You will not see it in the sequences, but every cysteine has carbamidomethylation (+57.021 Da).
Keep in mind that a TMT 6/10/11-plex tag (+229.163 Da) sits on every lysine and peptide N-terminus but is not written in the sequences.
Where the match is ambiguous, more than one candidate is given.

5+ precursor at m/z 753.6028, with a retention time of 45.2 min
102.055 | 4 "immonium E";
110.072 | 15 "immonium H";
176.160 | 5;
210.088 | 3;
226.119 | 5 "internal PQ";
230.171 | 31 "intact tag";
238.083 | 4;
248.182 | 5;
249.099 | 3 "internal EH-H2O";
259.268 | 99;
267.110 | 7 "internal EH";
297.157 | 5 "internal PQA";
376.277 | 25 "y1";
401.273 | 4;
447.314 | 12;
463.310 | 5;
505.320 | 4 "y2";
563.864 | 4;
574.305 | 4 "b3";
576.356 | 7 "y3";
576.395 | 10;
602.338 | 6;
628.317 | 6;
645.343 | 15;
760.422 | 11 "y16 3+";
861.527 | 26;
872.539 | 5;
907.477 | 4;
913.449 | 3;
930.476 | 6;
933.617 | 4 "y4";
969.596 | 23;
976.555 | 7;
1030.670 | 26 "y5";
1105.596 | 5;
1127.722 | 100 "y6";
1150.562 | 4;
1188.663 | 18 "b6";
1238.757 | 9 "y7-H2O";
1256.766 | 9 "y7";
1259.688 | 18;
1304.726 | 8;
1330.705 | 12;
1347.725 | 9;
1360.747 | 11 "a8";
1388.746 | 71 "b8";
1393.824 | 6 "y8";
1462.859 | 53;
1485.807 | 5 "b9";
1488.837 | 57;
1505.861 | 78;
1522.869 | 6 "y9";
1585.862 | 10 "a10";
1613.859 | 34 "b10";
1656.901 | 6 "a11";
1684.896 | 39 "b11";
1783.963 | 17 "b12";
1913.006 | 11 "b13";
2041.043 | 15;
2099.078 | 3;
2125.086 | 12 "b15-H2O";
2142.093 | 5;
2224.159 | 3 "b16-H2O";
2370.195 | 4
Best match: SQEEQKAEPQAVEETVEHEPPKAEK
How sure: 0.90
Molecular formula: C152[13C]16H271N37[15N]4O55; Calculated mass: 3763.0087 Da; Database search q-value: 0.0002; Protein's organism: Bacillus subtilis; Precursor neutral mass: 3762.978 Da

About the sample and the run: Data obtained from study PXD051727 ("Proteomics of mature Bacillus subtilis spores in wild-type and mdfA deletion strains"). This sample is of Bacillus subtilis PY79 origin. Recorded for this sample: strain: PY79; material: mature spores; extract: high pH reversed-phase peptide fraction; fraction: 1. Digested with trypsin. Instrument of acquisition: Orbitrap Fusion.